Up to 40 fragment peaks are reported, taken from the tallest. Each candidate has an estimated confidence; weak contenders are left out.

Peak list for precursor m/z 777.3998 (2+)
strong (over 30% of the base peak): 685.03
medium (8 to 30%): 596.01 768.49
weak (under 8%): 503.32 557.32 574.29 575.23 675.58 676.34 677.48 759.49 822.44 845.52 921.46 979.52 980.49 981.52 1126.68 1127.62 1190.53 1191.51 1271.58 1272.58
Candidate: ANPPTDINEVLSQR
Confidence: very likely, 85%
Formula: C65H108N20O24 | Calculated monoisotopic mass: 1552.7845 Da | Intensity explained: 76% | From protein: CP12 domain-containing protein (KP509_15G075300, A0A8T2T9S9) | Protein positions: 50-63 | Species: Ceratopteris richardii | Neutral mass: 1552.785 Da | Residues the ladder does not order: A1-N2, P4-D6, I7-V10, L11-R14
Ions assigned: 685.03: y12^2, 596.01: b6, 768.49: prec-18^2, 1271.58: y11, 1272.58: y11 13C, 503.32: y4

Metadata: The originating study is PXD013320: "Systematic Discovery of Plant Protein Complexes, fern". The sample under study is from Ceratopteris richardii. Conditions of this sample: run type: fraction series; material: frond extract; extract: native extract, size exclusion chromatography. Proteolytic enzyme: trypsin. Acquisition was done on Orbitrap Fusion. The fragment scans are low resolution (about ±0.5 m/z).